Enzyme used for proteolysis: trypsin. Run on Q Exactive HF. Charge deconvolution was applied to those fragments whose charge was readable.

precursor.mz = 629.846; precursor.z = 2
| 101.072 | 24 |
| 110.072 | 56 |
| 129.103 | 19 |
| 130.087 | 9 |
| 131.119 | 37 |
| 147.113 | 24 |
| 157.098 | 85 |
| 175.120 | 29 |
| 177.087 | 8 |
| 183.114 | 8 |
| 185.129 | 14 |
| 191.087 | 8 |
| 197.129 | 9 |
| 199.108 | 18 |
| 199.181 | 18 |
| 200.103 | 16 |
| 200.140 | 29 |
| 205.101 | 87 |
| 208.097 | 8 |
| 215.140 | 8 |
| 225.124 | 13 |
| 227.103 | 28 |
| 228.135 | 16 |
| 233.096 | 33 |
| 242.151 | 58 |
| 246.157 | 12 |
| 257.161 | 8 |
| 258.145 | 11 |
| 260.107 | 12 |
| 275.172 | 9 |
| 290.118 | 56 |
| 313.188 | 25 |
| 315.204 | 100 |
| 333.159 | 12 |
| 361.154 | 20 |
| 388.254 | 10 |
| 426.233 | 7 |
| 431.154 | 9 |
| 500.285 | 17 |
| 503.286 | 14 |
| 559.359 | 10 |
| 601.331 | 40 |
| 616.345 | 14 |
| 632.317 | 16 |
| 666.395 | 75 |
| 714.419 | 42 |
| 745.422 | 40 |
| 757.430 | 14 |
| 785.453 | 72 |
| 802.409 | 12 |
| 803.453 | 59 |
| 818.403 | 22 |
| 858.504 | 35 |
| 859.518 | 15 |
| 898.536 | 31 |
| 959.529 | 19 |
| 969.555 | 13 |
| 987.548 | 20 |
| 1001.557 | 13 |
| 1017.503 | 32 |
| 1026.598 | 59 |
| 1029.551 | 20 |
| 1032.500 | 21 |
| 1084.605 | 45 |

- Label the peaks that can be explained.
  315.204  y3
205.101  a2
785.453  y8
1026.598  y11
242.151  GAL internal
290.118  b3
714.419  y7
601.331  y6
233.096  b2
898.536  y9
200.140  y2-H2O
313.188  GALA internal
147.113  y1
101.072  imm Q
361.154  b4
129.103  y1-H2O
500.285  y5
333.159  a4
260.107  MGA internal
130.087  y1-NH3
426.233  y4-NH3

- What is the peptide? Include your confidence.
  1. TMGALALTGQPAK, probability 99%

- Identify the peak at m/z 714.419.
  m/z 714.419, ion y7, the last 7 residues (LTGQPAK), charge 1+.

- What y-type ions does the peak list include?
  y1, y3, y5, y6, y7, y8, y9 and y11.

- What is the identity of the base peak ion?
  That's y3 at m/z 315.204, in other words the last 3 residues (PAK), charge 1+.